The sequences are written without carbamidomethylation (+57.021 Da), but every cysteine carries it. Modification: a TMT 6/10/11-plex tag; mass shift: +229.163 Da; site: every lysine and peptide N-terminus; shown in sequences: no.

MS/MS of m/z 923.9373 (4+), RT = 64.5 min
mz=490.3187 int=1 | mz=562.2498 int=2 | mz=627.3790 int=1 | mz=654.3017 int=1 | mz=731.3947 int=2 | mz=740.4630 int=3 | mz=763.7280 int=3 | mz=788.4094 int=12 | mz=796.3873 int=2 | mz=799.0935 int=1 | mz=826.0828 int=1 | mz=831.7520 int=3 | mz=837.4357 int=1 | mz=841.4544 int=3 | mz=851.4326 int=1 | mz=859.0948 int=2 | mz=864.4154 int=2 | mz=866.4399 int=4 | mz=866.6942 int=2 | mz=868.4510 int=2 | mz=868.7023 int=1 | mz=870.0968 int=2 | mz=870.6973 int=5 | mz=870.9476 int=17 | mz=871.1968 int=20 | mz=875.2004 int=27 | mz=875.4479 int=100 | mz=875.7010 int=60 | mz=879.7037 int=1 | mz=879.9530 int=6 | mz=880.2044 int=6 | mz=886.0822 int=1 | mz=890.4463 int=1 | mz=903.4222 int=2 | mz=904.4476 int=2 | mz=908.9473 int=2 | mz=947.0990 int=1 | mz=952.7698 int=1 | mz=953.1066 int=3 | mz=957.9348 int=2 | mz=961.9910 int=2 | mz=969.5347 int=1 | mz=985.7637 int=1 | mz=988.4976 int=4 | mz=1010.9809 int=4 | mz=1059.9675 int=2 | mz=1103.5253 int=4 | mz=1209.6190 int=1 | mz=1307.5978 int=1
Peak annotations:
490.3187 → y2
627.3790 → y3
740.4630 → y4
969.5347 → y6
1307.5978 → y9
654.3017 → y9++
890.4463 → y11++
1059.9675 → y14++
562.2498 → b3
988.4976 → b7
1103.5253 → b8
1209.6190 → y9-H3PO4
841.4544 → y11-H3PO4++
1010.9809 → y14-H3PO4++
Assignment: CGDVIVDDKNGS(+79.97)DKDS(+79.97)GNNDIHNK (0.90)
PTMs: phosphorylation on S12 and phosphorylation on S16 | Error: -4.4 ppm | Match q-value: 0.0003 | Species: Plasmodium falciparum

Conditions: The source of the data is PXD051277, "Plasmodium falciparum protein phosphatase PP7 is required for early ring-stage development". The sample material stems from Plasmodium falciparum 3D7. The digesting enzyme was trypsin. Instrument and fragmentation method: Orbitrap Eclipse, CID.